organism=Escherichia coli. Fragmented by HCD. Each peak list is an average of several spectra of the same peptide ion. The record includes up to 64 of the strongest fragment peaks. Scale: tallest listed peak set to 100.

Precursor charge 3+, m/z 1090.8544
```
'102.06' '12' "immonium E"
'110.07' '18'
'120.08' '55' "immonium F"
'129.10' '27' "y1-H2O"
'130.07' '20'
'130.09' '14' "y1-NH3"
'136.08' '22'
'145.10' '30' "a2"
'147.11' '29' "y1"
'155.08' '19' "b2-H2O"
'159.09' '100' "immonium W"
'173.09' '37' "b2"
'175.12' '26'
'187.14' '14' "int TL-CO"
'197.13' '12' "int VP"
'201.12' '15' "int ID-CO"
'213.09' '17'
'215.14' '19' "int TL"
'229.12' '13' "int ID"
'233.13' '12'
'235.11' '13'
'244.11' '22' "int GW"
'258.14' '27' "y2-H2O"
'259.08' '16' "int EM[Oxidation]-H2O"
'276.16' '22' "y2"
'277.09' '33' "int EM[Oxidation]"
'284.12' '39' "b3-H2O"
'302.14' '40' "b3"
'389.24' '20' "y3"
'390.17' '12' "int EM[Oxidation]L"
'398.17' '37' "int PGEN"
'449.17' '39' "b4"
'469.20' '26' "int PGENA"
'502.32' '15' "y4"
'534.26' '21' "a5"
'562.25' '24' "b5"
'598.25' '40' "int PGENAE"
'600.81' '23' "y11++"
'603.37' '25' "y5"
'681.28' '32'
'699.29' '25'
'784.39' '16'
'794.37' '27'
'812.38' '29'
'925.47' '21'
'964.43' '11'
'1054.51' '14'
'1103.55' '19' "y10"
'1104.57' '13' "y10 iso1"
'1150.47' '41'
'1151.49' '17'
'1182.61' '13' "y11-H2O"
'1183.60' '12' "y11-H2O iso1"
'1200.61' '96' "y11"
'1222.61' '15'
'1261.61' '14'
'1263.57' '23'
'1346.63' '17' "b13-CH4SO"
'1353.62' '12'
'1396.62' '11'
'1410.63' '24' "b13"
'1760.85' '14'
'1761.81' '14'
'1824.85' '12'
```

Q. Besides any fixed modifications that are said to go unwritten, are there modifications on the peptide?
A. Yes: oxidation on M4 and a sodium ion in place of a proton on E8.

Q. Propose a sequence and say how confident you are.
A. TAEM[Oxidation]LLGEQENVGWIDFVPGENAETLIEK with a sodium ion in place of a proton (+21.982 Da); the site is not settled 0.99

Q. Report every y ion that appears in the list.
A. y1, y2, y3, y4, y5, y10 and y11.